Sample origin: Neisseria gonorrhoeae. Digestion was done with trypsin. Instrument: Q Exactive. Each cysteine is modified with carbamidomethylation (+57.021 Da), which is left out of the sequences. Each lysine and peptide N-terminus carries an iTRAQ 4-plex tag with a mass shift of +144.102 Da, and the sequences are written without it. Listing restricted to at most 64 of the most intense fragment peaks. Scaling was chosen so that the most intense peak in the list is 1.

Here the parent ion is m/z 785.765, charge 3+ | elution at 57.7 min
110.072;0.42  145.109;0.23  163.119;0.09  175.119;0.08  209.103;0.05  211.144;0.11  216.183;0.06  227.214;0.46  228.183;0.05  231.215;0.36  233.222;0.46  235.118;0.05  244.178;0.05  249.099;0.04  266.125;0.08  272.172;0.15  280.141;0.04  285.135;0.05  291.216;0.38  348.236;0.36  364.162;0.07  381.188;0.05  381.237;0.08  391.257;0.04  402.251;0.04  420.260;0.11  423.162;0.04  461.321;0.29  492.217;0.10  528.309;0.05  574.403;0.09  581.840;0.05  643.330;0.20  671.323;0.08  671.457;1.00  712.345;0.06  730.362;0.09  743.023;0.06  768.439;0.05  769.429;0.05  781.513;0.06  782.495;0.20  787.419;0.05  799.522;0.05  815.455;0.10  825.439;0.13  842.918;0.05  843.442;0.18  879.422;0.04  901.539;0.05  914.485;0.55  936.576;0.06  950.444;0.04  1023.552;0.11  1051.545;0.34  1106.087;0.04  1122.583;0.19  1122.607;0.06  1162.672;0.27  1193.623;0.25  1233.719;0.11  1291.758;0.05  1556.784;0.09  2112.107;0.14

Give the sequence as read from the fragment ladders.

Charge 3+ and m/z 785.765 put the neutral mass of the precursor at 2354.273 Da.

y ions in order from the C-terminus, measured from water plus a proton (19.018):
y1 291.216: +272.198 = K(+144.10)
y2 348.236: +57.020 = G
y3 461.321: +113.085 = L/I
y4 574.403: +113.082 = L/I
y5 671.457: +97.054 = P
y6 799.522: +128.065 = Q
y7 936.576: +137.054 = H
y9 1162.672: +226.096 = a mass that would fit E + P
y10 1233.719: +71.047 = A
y? 2112.107: +878.388 = a gap, not read here
Step from the last y ion to MH+: 243.17 = V with the terminal +144.10

b series | from N-terminus | start H+ (1.007):
b1 244.178: +243.171 = V with the terminal +144.10
b2 381.237: +137.059 = H
b3 528.309: +147.072 = F
b4 643.330: +115.021 = D
b5 730.362: +87.032 = S
b6 843.442: +113.080 = L/I
b7 914.485: +71.043 = A
b8 1051.545: +137.060 = H
b9 1122.583: +71.038 = A
b10 1193.623: +71.040 = A
b? 1556.784: +363.161 = a gap, not read here

Putting the steps together: VHFDSLAHAA[226.096 Da]HQPLLGK. This is not a full sequence. Read L as L or I.

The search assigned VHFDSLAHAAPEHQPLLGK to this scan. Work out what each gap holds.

The gap of 226.096 is PE, calculated 226.095.
The peptide's calculated mass is 2354.274 Da.

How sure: secure
Fragment annotation:
- y5, 671.457
- b7, 914.485
- imm. H, 110.072
- y1, 291.216
- y2, 348.236
- b8, 1051.545
- y3, 461.321
- y9, 1162.672
- b10, 1193.623
- tag ion, 145.109
- b4, 643.330
- y6-NH3, 782.495
- b9, 1122.583
- b6, 843.442
- y18, 2112.107
- b6-H2O, 825.439
- a8, 1023.552
- y10, 1233.719
- int PL, 211.144
- a6, 815.455
- y4, 574.403
- b13, 1556.784
- b5, 730.362
- b2, 381.237
- int HQ, 266.125
- int PEH, 364.162
- a1, 216.183
- y7, 936.576
- b5-H2O, 712.345
- int AH, 209.103
- b1, 244.178
- int HF, 285.135
- y6, 799.522
- b3, 528.309
- y9^2+, 581.840
- b14^2+, 842.918
- int AHA, 280.141